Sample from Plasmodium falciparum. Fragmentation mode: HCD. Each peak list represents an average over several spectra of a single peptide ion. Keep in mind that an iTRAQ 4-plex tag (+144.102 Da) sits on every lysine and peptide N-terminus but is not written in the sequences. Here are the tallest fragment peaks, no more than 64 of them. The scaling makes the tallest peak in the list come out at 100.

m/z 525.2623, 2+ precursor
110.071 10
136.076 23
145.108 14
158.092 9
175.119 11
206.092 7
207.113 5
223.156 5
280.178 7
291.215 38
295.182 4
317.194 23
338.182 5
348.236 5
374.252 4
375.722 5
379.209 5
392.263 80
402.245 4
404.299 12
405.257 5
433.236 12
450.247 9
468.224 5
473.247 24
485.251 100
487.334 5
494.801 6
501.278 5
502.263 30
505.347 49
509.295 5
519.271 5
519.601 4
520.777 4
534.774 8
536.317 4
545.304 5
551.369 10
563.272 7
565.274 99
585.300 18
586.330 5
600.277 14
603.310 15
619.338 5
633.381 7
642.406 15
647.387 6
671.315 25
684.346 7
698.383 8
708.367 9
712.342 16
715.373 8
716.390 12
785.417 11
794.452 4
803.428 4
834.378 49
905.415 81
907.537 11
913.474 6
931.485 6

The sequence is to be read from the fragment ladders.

In neutral form, the 2+ precursor at m/z 525.2623 has a mass of 1048.510 Da.

From a start of water plus a proton (19.018), the y ions read from the C-terminal end:
y1 175.119: +156.101 = R
y2 338.182: +163.063 = Y
y3 485.251: +147.069 = F
y4 600.277: +115.026 = D
y5 671.315: +71.038 = A
y6 834.378: +163.063 = Y
Last y -> MH+ (whole peptide): 215.14 = A with the terminal +144.10

For the b series, read from the N-terminus and start from a proton (1.007):
b2 379.209: +378.202 = a gap, perhaps A + Y, or F + S, or H + P, after taking off the terminal +144.10
b3 450.247: +71.038 = A
b4 565.274: +115.027 = D
b5 712.342: +147.068 = F
Final b -> MH+ less water: 319.16 = a gap, perhaps R + Y

Peptide matched to the spectrum: AYADFYR, computed mass 1048.510 Da.

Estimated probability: 99%
Explained peaks:
- y3, 485.25
- b4, 565.27
- y6, 834.38
- y5, 671.32
- Y immonium, 136.08
- b5, 712.34
- tag ion, 145.11
- y4, 600.28
- y1, 175.12
- b3, 450.25
- y1-NH3, 158.09
- a5, 684.35
- y3-NH3, 468.22
- y2, 338.18
- b2, 379.21